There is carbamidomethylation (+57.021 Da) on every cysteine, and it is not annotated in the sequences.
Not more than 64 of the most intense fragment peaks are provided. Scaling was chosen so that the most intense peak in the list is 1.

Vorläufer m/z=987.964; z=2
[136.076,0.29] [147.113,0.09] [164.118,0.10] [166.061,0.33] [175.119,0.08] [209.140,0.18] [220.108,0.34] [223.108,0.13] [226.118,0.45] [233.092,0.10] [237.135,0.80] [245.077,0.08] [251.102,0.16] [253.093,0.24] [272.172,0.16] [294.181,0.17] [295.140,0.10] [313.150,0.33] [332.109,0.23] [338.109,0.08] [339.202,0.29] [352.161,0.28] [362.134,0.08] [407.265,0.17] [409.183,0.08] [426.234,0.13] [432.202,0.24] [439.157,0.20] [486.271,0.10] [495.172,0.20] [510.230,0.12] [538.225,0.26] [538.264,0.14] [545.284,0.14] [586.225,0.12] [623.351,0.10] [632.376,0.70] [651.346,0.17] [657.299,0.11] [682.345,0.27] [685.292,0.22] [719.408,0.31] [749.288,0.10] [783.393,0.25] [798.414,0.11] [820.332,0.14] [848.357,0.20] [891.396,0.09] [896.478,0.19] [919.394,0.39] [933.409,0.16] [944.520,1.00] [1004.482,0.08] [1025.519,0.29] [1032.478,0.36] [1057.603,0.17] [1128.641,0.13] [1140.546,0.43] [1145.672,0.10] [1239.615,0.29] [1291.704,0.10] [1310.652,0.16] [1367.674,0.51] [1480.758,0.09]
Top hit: YSEDLGAVDELTHLCPR, probability 0.99
Mods: only the fixed ones
Molecular formula: C84H131N23O30S
Theoretical neutral mass: 1973.9153 Da
Explained intensity: 30%
Neutral mass: 1973.913 Da
Specificity: one end was not made by the enzyme
Order taken from the database: Y1-S2, E3-D4
Fragment matches: {"imm Y": 136.076, "y1": 175.119, "a2": 223.108, "b2-H2O": 233.092, "b2": 251.102, "y2": 272.172, "int SED": 332.109, "b3-H2O": 362.134, "y3": 432.202, "b4": 495.172, "y4": 545.284, "y5": 682.345, "y6": 783.393, "y7": 896.478, "y8": 1025.519, "y9": 1140.546, "y10": 1239.615, "y11": 1310.652, "y12": 1367.674, "y13": 1480.758}

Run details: The material is from Staphylococcus aureus. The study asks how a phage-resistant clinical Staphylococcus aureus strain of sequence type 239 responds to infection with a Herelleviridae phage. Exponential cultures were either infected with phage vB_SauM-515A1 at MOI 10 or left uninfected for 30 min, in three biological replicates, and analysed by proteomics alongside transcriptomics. Recorded for this sample: strain: SA191REV (sequence type 239); material: cells; medium: LB. Enzymatic digestion was performed using trypsin. Mass spectrometer used: Q Exactive HF.